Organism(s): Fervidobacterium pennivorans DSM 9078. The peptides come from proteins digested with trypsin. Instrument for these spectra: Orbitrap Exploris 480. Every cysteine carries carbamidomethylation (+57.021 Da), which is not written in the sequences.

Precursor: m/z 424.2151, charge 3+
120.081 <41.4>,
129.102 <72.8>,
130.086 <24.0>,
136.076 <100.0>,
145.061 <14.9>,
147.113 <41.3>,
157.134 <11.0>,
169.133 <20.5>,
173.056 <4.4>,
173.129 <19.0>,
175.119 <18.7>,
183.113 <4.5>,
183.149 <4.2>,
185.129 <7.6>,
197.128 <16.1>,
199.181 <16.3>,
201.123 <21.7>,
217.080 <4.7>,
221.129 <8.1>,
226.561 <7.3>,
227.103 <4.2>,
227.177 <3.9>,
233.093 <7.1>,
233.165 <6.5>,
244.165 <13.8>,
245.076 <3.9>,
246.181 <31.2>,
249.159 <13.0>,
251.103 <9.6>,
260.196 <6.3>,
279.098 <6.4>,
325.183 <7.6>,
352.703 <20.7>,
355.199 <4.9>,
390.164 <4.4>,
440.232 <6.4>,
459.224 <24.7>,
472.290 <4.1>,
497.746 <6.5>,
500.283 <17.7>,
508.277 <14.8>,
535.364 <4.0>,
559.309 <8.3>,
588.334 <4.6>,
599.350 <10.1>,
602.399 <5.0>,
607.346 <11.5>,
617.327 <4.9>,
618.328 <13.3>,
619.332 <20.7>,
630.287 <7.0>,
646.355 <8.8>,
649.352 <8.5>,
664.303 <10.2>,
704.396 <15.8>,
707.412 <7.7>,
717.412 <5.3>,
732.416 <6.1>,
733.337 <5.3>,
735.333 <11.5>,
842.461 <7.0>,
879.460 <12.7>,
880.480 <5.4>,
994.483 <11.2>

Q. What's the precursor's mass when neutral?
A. 1269.623 Da. Working: subtract the proton mass 1.00728 from the m/z, then multiply by 3.

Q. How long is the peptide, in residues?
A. Peptide length = 11 residues.

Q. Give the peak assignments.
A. immonium F = 120.08, y1-H2O = 129.10, y1-NH3 = 130.09, immonium Y = 136.08, y1 = 147.11, a2 = 249.16, y2 = 260.20, y8^2+ = 440.23, y9^2+ = 497.75, y4 = 535.36, y6 = 707.41, y8 = 879.46, y9 = 994.48

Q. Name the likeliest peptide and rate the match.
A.
1) IYDGDGDKFLK | 99%

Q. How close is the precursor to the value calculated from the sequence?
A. The calculated value is m/z 424.2153, and the resulting error is -0.5 ppm.

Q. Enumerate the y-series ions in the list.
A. y1, y2, y4, y6, y8 and y9.

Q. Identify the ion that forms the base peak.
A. m/z 136.076 represents immonium Y, namely the immonium ion of tyrosine.

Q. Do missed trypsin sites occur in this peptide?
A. 1 (after K8).